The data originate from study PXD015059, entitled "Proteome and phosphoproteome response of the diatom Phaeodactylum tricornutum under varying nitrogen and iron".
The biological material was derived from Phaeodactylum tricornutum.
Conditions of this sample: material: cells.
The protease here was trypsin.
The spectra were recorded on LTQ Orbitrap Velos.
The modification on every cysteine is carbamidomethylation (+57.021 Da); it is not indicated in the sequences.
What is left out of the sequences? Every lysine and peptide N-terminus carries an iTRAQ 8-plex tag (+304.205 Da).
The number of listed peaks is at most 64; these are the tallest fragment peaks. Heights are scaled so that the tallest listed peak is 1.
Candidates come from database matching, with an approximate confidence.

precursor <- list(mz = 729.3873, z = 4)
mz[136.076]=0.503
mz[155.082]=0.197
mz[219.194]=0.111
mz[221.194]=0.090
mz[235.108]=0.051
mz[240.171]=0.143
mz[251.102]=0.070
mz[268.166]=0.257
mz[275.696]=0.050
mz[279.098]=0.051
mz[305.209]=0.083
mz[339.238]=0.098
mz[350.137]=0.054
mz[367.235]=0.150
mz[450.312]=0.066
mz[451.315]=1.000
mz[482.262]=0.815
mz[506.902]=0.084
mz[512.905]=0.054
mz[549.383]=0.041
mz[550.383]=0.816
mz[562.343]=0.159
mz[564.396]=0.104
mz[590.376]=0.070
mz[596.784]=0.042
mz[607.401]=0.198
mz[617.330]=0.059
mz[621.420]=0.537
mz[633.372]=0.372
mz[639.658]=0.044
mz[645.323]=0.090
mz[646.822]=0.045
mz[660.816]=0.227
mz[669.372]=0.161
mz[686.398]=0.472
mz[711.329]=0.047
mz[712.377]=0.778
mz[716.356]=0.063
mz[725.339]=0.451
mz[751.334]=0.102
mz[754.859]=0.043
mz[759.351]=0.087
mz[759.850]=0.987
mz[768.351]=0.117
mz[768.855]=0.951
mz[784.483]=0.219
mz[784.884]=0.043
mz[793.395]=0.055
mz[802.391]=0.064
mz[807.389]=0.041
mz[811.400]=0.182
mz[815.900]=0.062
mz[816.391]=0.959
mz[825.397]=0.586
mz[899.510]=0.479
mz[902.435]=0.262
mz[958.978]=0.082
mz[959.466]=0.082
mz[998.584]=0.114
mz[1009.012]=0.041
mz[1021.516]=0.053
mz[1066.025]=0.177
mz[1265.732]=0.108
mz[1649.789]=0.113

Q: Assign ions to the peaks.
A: y1 = 451.315; b11-H2O²⁺ = 759.850; b12-H2O²⁺ = 816.391; b11²⁺ = 768.855; y2 = 550.383; int. PGLVD = 482.262; b12²⁺ = 825.397; y3 = 621.420; imm Y = 136.076; y5 = 899.510; b10²⁺ = 725.339; y9²⁺ = 633.372; b14²⁺ = 902.435; int. IPG = 268.166; b9²⁺ = 660.816; y4 = 784.483; int. PG = 155.082; b17²⁺ = 1066.025; int. PGLV = 367.235; y6 = 998.584; b12 = 1649.789; y9 = 1265.732; int. PGLVDY = 645.323; tag ion = 305.209; b15²⁺ = 958.978; int. DY-CO = 251.102; b4 = 793.395; b6 = 1021.516; int. YA = 235.108; int. DY = 279.098; y2²⁺ = 275.696; b8²⁺ = 596.784

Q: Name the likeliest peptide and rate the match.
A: GFM(ox)HLDNGQESIPGLVDYAVK
Match probability: 99%
Other possibilities: -

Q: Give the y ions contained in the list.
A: y1, y2, y3, y4, y5, y6 and y9.

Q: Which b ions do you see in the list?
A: b4, b6, b8, b9, b10, b11, b12, b14, b15 and b17.

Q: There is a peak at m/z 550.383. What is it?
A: The ion observed at m/z 550.383 is y2. It represents the last 2 residues (VK), charge 1+.

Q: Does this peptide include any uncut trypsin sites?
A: No missed cleavages.